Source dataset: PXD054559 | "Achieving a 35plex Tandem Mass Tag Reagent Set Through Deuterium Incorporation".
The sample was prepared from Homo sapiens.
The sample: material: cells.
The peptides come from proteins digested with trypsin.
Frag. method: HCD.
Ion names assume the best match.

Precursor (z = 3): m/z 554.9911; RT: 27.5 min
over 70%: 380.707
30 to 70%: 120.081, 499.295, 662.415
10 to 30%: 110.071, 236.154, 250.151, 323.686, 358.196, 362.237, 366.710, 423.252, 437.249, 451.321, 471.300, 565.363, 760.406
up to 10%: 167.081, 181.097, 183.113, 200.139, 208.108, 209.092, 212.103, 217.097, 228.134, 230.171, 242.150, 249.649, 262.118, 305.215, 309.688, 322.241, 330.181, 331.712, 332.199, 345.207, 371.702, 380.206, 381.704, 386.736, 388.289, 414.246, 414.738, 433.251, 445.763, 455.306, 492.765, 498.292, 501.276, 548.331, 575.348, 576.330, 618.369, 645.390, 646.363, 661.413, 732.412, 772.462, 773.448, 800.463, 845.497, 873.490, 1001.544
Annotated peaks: H immonium = 110.071 | F immonium = 120.081 | internal-NI-CO = 200.139 | internal-PN = 212.103 | internal-NI = 228.134 | internal-IQ = 242.150 | b2++ = 250.151 | internal-FN = 262.118 | whole tag = 305.215 | b3++ = 323.686 | y3++ = 331.712 | b1 = 362.237 | b4-H2O++ = 371.702 | b4++ = 380.707 | b5++ = 437.249 | y1 = 451.321 | a2 = 471.300 | b6-NH3++ = 492.765 | b2 = 499.295 | b6++ = 501.276 | y2-NH3 = 548.331 | y2 = 565.363 | a3 = 618.369 | y3-NH3 = 645.390 | b3 = 646.363 | y3 = 662.415 | a4 = 732.412 | b4 = 760.406 | y4-H2O = 772.462 | y4-NH3 = 773.448 | a5 = 845.497 | b5 = 873.490 | b6 = 1001.544
Interpretation: (+304.21)-GHFNIQPNK(+304.21)
Match probability: 99%
PTMs: a TMTpro tag on the N-terminus and a TMTpro tag on K9
Chemical formula: C63[13C]14H121N17[15N]4O19
Monoisotopic mass: 1661.9499 Da
Error: +1.0 ppm
Matched intensity: 79%
Bonds covered: 8 of 8
Protein: NADH-cytochrome b5 reductase 1 (CYB5R1, Q9UHQ9)
Position in protein: 159-167
Measured neutral mass: 1661.951 Da
Stretches of unproven order: none